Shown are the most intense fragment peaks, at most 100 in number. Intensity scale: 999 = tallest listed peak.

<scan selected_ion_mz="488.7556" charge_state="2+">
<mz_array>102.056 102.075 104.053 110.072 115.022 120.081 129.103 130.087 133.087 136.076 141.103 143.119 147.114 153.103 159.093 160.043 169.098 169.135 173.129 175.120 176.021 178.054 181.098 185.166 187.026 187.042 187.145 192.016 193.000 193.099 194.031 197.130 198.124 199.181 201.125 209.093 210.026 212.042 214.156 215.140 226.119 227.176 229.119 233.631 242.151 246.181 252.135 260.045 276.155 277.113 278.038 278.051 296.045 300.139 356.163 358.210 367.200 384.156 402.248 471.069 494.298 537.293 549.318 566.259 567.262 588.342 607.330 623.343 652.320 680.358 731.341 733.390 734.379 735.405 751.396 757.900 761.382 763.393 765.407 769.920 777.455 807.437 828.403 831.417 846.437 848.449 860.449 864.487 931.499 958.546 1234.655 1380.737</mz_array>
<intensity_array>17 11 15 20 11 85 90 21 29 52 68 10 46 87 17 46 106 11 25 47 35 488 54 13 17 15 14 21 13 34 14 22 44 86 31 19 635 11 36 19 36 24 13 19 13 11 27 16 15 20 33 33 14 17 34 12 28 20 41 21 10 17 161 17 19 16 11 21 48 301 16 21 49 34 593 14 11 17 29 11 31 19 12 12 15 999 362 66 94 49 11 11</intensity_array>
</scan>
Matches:
  (cam)-APAMFNIR (prob. 85%)
Elemental formula: C43H69N13O11S
Theoretical neutral mass: 975.4960 Da
Backbone bonds with an ion: 6 of 7
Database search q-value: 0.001
Organism: Homo sapiens
Precursor neutral mass: 975.497 Da
Residues the ladder does not order: N6-I7
Peak identities: {"175.120": "y1", "402.248": "y3", "549.318": "y4", "680.358": "y5", "751.396": "y6", "848.449": "y7", "226.119": "b2", "831.417": "y7-NH3", "198.124": "a2", "300.139": "internal PAM", "104.053": "immonium M", "120.081": "immonium F"}

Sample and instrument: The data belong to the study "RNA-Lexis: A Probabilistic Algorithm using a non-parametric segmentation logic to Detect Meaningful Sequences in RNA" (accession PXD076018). Sample organism: Homo sapiens. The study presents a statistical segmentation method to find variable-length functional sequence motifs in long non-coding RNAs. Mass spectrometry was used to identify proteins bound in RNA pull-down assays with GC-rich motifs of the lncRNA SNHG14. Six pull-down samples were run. The peptides come from proteins digested with trypsin. The data come from Orbitrap Exploris 480. Multiply charged fragments may be listed at their singly charged m/z, since the data were charge-deconvoluted.